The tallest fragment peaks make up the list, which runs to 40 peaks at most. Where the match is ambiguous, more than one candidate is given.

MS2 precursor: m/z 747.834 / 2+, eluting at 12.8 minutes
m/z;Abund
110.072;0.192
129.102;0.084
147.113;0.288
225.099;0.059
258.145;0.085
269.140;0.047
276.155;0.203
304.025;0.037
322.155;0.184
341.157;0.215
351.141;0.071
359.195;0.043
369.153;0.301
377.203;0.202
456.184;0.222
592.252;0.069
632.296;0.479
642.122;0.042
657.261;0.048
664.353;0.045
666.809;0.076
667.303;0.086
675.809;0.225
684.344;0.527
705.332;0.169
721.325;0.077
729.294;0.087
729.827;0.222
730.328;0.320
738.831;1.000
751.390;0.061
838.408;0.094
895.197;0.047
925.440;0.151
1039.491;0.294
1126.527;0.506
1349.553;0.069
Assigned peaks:
- 147.11: y1 +K
- 276.16: y2 +E
- 377.20: y3 +T
- 664.35: y6 +SSL
- 751.39: y7 +S
- 838.41: y8 +S
- 925.44: y9 +S
- 1039.49: y10 +N
- 1126.53: y11 +S
- 632.30: y12(2+) +H
- 675.81: y13(2+) +S
- 369.15: b4
- 456.18: b5 +S
- 657.26: b7 +NS
- 129.10: y1-H2O
- 258.15: y2-H2O
- 359.20: y3-H2O
- 666.81: y13-H2O(2+)
- 667.30: y13-NH3(2+)
- 351.14: b4-H2O
- 341.16: a4
- 738.83: p-H2O(2+)
- 225.10: SH internal
- 110.07: immonium H
Matches: {"GSSHSNSSSSSLTEK": "confident"}
Mods: none; Molecular formula: C57H95N19O28; Share of listed intensity explained: 73%; Bonds covered: 11 of 14; Source protein: Protein FAM76B (FAM76B, Q5HYJ3); Position in protein: 150-164

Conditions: Species of origin: Homo sapiens. Peptides were fragmented with HCD.